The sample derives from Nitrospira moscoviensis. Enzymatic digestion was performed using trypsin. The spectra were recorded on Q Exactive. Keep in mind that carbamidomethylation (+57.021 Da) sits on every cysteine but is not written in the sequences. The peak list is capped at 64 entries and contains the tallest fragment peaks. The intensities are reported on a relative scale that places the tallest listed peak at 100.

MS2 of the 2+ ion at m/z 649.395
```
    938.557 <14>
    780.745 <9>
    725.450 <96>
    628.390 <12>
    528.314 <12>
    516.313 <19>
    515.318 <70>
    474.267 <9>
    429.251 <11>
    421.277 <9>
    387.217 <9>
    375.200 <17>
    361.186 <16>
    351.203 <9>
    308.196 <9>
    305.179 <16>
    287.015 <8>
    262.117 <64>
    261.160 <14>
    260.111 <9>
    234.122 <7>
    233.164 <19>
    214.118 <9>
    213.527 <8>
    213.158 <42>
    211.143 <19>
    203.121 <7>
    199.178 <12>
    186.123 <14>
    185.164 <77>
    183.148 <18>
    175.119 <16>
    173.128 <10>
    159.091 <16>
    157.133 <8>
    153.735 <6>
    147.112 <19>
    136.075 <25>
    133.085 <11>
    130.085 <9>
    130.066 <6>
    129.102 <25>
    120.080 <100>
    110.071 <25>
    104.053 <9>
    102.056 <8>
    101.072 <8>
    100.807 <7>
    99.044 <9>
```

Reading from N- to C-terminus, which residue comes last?
Lysine (K)

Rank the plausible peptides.
  VLFNVPLPISAK (confidence 0.99)

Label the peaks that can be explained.
y1	147.11
y3	305.18
y5	515.32
y7	725.45
y9	938.56
b2	213.16
b4	474.27
y1-H2O	129.10
y1-NH3	130.09
a2	185.16
int. PL-CO	183.15
int. NV-CO	186.12
int. PL	211.14
int. NV	214.12
int. LF-CO	233.16
int. FN-CO	234.12
int. LF	261.16
int. FN	262.12
int. PLP	308.20
int. FNV	361.19
int. LFN	375.20
int. PLPI	421.28
Imm-F	120.08

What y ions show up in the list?
y1, y3, y5, y7 and y9.

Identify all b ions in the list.
b2 and b4.